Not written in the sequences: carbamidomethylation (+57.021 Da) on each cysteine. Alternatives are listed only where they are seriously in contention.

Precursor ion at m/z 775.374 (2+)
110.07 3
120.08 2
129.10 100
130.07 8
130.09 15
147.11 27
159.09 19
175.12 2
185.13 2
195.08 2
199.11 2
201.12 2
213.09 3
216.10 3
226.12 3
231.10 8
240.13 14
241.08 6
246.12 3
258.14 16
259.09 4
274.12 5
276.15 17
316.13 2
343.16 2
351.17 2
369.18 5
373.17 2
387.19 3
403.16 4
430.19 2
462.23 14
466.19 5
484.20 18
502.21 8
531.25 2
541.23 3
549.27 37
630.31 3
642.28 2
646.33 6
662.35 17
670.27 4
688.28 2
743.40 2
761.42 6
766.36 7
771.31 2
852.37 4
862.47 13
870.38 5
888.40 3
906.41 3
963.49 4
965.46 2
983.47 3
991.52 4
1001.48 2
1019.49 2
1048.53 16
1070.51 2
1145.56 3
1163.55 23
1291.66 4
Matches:
  EEKDGETVISWEK | confident, 99%
Calculated mass: 1548.7308 Da
Bonds covered: 11 of 12
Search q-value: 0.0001
From protein: Chaperone protein HtpG (htpG, P0A6Z5)
Stretches of unproven order: none
Identified fragments: y1-H2O = 129.10; y1-NH3 = 130.09; y1 = 147.11; Imm-W = 159.09; internal TV = 201.12; a2 = 231.10; b2-H2O = 241.08; internal SW-CO = 246.12; y2-H2O = 258.14; b2 = 259.09; internal SW = 274.12; y2 = 276.15; internal WE = 316.13; b3-H2O = 369.18; internal EKD = 373.17; b3 = 387.19; internal EKDG = 430.19; y3 = 462.23; b4-H2O = 484.20; b4 = 502.21; y4-H2O = 531.25; b5-H2O = 541.23; y4 = 549.27; y11^2+ = 646.33; y5 = 662.35; b6-H2O = 670.27; b6 = 688.28; y6 = 761.42; precursor-H2O^2+ = 766.36; b7-H2O = 771.31; y7 = 862.47; b8-H2O = 870.38; b8 = 888.40; b9-H2O = 983.47; y8 = 991.52; b9 = 1001.48; y9 = 1048.53; b10-H2O = 1070.51; y10-H2O = 1145.56; y10 = 1163.55; y11 = 1291.66

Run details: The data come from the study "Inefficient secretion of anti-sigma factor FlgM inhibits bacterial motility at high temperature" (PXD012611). Material from Escherichia coli was analysed. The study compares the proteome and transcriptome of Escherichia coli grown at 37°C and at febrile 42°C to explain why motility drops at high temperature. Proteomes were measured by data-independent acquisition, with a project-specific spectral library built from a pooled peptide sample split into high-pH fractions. Sample details: run type: fraction series; material: cells; pool: peptides of all growth temperatures (37°C and 42°C); extract: high pH reversed-phase peptide fraction. Proteolysis: trypsin. Mass spectrometer used: Q Exactive.